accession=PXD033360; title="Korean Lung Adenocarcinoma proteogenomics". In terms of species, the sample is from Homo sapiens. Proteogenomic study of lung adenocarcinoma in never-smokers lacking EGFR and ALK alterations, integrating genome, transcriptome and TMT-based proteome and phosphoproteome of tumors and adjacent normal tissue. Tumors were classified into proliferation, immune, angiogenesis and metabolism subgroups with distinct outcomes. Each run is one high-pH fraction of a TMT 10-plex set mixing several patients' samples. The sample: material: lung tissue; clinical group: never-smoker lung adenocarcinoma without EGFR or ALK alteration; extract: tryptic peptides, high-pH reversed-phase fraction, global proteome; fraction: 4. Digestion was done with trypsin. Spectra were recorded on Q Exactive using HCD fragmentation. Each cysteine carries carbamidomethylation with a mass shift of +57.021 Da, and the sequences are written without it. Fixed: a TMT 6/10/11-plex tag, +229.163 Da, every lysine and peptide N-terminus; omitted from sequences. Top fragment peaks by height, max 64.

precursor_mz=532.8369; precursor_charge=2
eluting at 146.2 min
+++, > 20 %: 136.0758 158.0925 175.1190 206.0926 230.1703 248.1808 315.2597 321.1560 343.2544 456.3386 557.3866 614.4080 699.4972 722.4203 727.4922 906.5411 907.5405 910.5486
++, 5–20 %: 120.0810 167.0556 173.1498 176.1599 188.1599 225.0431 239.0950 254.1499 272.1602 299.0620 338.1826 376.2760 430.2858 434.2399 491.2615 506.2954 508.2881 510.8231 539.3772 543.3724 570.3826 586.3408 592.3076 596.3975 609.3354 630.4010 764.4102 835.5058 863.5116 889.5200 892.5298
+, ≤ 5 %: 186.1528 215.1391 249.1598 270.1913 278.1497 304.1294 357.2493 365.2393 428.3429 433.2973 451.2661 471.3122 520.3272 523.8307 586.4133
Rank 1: LLTGLYR (very high, 99%)
Mods: only the fixed ones; Formula: C47[13C]4H86N11[15N]O12; Monoisotopic mass: 1063.6593 Da; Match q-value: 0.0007; From protein: Signal recognition particle receptor subunit beta (SRPRB, Q9Y5M8); Organism: Homo sapiens
Interpreted peaks: 136.0758 imm(Y) | 158.0925 y1-17 | 175.1190 y1 | 215.1391 internal LT | 230.1703 intact tag | 254.1499 internal LTG-18 | 272.1602 internal LTG | 315.2597 a1 | 321.1560 y2-17 | 338.1826 y2 | 343.2544 b1 | 428.3429 a2 | 434.2399 y3-17 | 451.2661 y3 | 456.3386 b2 | 491.2615 y4-17 | 508.2881 y4 | 523.8307 prec-18^2 | 539.3772 b3-18 | 557.3866 b3 | 586.4133 a4 | 592.3076 y5-17 | 596.3975 b4-18 | 609.3354 y5 | 614.4080 b4 | 699.4972 a5 | 722.4203 y6 | 727.4922 b5